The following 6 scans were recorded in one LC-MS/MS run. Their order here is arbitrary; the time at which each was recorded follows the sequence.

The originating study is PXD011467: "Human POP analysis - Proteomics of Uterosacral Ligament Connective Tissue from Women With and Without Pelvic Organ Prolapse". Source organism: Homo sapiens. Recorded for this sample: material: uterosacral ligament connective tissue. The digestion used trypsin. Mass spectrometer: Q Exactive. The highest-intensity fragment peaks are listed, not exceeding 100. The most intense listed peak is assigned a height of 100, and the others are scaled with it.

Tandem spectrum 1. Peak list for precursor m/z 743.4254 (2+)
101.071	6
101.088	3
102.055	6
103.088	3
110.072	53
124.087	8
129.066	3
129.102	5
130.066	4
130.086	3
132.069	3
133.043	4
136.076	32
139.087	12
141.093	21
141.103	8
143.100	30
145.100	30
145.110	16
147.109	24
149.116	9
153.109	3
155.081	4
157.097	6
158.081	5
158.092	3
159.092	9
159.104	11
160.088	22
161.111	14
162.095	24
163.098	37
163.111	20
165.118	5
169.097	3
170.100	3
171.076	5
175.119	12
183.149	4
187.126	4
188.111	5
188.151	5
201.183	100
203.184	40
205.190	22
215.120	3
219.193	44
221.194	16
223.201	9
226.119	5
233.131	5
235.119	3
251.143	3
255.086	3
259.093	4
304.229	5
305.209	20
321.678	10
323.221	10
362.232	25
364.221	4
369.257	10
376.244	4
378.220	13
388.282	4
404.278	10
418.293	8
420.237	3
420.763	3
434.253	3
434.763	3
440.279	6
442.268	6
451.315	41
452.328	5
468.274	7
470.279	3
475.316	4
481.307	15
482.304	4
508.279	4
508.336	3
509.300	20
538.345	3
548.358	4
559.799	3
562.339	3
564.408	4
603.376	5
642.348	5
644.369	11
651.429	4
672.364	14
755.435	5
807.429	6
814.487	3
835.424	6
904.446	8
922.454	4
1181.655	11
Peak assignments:
y1 +K(itraq8): 451.315
y3 +SL: 651.429
y4 +Y: 814.487
b1 +(itraq8)-G: 362.232
b2 +F: 509.300
b3 +Y: 672.364
b4 +Y: 835.424
b5 +S: 922.454
b5-H2O: 904.446
a2: 481.307
a3: 644.369
a4: 807.429
Imm-Y: 136.076
whole tag: 305.209
Candidates, best first:
1. (itraq8)-GFYYSLK(itraq8) (confidence 0.99)
RT: 47.2 min

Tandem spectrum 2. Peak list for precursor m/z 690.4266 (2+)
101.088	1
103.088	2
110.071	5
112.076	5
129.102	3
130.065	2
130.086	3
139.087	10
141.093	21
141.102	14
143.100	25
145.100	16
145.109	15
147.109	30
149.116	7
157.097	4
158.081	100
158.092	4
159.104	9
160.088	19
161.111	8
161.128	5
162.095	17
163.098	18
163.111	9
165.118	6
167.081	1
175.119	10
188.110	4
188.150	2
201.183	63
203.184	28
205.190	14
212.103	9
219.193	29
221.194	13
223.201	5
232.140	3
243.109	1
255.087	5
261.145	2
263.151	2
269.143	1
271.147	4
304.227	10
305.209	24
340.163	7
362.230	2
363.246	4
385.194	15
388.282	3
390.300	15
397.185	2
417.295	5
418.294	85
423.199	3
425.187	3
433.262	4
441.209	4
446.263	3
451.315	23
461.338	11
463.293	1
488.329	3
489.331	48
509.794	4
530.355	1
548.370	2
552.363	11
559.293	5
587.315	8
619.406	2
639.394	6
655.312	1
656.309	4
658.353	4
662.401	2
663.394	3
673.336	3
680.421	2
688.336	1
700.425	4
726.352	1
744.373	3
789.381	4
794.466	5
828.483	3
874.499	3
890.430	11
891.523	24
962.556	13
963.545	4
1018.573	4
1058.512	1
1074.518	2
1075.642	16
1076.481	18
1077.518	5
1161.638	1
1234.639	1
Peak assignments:
y1 +K(itraq8): 451.315
y2 +T: 552.363
y3 +Q: 680.421
y4 +N: 794.466
y5 +P: 891.523
y5++: 446.263
y6 +A: 962.556
b1 +(itraq8)-L: 418.294
b2 +A: 489.331
b4 +PN: 700.425
b5 +Q: 828.483
y3-NH3: 663.394
a1: 390.300
a2: 461.338
int PNQT: 441.209
whole tag: 305.209
Candidates, best first:
1. (itraq8)-LAPNQTK(itraq8) (confidence 0.99)
RT: 19.5 min

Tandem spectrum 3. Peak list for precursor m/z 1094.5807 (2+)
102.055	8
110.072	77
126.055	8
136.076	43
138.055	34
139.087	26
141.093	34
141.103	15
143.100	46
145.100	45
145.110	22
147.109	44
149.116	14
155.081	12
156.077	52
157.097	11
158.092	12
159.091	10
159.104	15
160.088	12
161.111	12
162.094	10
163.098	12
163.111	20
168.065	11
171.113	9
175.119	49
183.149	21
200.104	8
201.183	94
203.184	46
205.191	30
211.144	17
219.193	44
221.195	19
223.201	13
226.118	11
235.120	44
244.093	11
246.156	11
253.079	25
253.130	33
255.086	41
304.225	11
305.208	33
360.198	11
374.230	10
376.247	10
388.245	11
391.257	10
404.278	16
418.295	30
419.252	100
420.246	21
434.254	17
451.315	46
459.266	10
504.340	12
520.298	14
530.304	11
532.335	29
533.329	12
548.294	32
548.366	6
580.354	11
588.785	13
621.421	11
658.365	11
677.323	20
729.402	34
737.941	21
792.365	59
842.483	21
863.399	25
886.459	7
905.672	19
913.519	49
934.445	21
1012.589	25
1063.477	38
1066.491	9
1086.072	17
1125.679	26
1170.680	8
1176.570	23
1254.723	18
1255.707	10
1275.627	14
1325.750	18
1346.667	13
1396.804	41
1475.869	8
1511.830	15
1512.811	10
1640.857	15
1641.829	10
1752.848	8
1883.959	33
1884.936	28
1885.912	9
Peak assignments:
y1 +R: 175.119
y2 +A: 246.156
y3 +N: 360.198
y4 +V: 459.266
y5 +A: 530.304
y6 +Q: 658.365
y7 +A: 729.402
y8 +L: 842.483
y9 +A: 913.519
y10 +V: 1012.589
y11 +L: 1125.679
y12 +E: 1254.723
y13 +A: 1325.750
y14 +A: 1396.804
y15 +D: 1511.830
y16 +E: 1640.857
b1 +(itraq8)-N: 419.252
b2 +E: 548.294
b4 +ED: 792.365
b5 +A: 863.399
b6 +A: 934.445
b7 +E: 1063.477
b8 +L: 1176.570
b9 +V: 1275.627
b10 +A: 1346.667
y1-NH3: 158.092
y17-NH3: 1752.848
b12-H2O: 1512.811
b13-NH3: 1641.829
a1: 391.257
a2: 520.298
precursor-NH3++: 1086.072
Imm-E: 102.055
Candidates, best first:
1. (itraq8)-NEEDAAELVALAQAVNAR (confidence 0.99)
RT: 69.8 min

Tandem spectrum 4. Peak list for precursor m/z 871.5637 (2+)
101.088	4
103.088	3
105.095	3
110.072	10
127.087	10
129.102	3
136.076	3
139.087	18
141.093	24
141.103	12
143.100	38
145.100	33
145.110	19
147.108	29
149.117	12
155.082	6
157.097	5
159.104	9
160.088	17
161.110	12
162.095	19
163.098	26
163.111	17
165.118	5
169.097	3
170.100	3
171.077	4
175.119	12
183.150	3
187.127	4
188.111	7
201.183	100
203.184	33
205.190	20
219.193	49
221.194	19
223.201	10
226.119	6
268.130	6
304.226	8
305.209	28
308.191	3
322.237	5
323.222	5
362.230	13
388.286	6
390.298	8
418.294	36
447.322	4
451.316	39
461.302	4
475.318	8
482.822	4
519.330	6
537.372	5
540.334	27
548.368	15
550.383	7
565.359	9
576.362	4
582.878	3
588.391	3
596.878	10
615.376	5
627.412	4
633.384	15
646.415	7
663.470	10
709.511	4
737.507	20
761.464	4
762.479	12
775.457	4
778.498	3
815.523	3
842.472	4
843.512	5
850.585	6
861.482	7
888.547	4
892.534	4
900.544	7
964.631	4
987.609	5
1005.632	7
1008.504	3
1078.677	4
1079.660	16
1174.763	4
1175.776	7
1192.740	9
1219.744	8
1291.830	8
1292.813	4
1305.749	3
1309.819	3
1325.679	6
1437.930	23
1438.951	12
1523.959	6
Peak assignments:
y1 +K(itraq8): 451.316
y2 +V: 550.383
y3 +L: 663.470
y4 +D: 778.498
y5 +N: 892.534
y6 +L: 1005.632
b1 +(itraq8)-K(itraq8): 737.507
b2 +L: 850.585
b3 +N: 964.631
b4 +D: 1079.660
b4++: 540.334
b5 +L: 1192.740
b5++: 596.878
b6 +V: 1291.830
b6++: 646.415
y4-NH3: 761.464
y6-H2O: 987.609
b5-H2O: 1174.763
a1: 709.511
whole tag: 305.209
Candidates, best first:
1. (itraq8)-K(itraq8)LNDLVK(itraq8) (confidence 0.99)
RT: 37.3 min

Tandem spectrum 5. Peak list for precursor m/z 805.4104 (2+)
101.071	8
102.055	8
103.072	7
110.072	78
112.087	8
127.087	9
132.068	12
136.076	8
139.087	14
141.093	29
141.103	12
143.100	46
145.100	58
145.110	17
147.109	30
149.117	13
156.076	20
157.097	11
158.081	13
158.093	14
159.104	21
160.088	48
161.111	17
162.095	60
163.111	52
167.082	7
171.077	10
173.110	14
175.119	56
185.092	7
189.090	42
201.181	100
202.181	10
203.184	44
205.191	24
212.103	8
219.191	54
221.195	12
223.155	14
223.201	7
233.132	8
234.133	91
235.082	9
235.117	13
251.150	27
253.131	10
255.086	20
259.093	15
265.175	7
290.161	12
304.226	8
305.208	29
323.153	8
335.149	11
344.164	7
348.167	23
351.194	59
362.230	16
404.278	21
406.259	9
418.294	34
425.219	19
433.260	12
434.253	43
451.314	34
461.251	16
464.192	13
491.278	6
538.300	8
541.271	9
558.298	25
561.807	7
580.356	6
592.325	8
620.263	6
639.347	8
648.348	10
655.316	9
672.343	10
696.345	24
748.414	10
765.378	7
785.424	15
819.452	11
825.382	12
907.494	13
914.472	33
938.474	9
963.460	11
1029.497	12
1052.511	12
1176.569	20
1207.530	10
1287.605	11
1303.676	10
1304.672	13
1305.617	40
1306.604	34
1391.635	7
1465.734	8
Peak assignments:
y1 +R: 175.119
y4 +SAQ: 461.251
y5 +P: 558.298
y6 +N: 672.343
y7 +L: 785.424
y8 +E: 914.472
y9 +D: 1029.497
y10 +F: 1176.569
b1 +(itraq8)-E: 434.253
b3 +FD: 696.345
b4 +E: 825.382
b5 +L: 938.474
b6 +N: 1052.511
y1-NH3: 158.093
y5-NH3: 541.271
y6-NH3: 655.316
a1: 406.259
Imm-Q: 101.071
Imm-E: 102.055
Imm-R-NH3: 112.087
Candidates, best first:
1. (itraq8)-EFDELNPSAQR (confidence 0.99)
RT: 39.6 min

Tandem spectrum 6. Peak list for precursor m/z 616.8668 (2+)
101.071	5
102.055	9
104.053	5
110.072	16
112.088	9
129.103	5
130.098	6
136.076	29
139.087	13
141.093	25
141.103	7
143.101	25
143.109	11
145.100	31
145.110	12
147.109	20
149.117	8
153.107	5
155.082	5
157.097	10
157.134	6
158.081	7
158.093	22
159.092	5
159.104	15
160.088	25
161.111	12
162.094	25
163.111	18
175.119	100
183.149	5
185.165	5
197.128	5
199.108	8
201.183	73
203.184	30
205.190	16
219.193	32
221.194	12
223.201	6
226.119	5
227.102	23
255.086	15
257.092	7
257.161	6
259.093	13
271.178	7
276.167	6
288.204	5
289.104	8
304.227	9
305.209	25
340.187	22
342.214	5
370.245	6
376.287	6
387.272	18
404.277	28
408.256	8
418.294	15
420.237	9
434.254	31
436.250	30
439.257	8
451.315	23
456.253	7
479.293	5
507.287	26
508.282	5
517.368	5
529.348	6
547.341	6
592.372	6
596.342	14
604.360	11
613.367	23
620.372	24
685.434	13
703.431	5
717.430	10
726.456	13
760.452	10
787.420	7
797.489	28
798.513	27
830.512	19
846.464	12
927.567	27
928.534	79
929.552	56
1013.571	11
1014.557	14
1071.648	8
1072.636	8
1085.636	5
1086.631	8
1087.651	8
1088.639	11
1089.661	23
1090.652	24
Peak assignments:
y1 +R: 175.119
y3 +LV: 387.272
y5 +PE: 613.367
y6 +L: 726.456
y7 +A: 797.489
b1 +(itraq8)-M: 436.250
b2 +A: 507.287
b3 +L: 620.372
b4 +P: 717.430
b5 +E: 846.464
y1-NH3: 158.093
y2-NH3: 257.161
y3-NH3: 370.245
y5-NH3: 596.342
a1: 408.256
a2: 479.293
a3: 592.372
int LPE: 340.187
int PELV: 439.257
Imm-E: 102.055
Imm-M: 104.053
Imm-R-NH3: 112.088
Candidates, best first:
1. (itraq8)-MALPELVR (confidence 0.99)
RT: 52.0 min